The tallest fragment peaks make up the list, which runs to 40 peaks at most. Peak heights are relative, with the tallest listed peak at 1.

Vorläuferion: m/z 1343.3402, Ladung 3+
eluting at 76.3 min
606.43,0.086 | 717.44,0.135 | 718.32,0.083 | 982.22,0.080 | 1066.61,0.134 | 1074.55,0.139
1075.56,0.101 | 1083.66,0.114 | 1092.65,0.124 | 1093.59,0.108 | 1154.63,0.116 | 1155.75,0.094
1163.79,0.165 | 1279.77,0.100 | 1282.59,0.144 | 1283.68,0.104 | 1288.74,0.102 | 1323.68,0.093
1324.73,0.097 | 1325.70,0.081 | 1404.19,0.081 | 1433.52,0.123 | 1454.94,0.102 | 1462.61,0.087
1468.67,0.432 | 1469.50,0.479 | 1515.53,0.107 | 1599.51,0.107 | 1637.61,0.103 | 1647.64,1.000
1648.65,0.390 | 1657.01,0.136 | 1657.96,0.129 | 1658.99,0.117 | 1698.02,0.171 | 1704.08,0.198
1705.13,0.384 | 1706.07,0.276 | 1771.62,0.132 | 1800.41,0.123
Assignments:
1083.66: y9
1154.63: y10
1283.68: y11
1657.96: y15
1468.67: y28++
1647.64: y31++
1771.62: y33++
1092.65: b10
1698.02: b16
1323.68: y12-NH3
717.44: b7-H2O
606.43: a6
1066.61: y9-NH3 or y30+++
1093.59: b10 13C
1155.75: y10 13C
1324.73: y12-NH3 13C
1658.99: y15 13C
Call: AATWGFTPM[Oxidation]IPPALVKPSAMEGTGFLGQ[Deamidated]AADDVYYLPK
Conf.: long shot
Next best: none in contention
Observed mass: 4026.999 Da

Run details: The biological source of the sample is Cutibacterium granulosum DSM 20700. The proteins were cleaved with trypsin. The instrument was Orbitrap Fusion Lumos, and the fragmentation method was CID. Expect fragment mass errors of up to 0.5 m/z.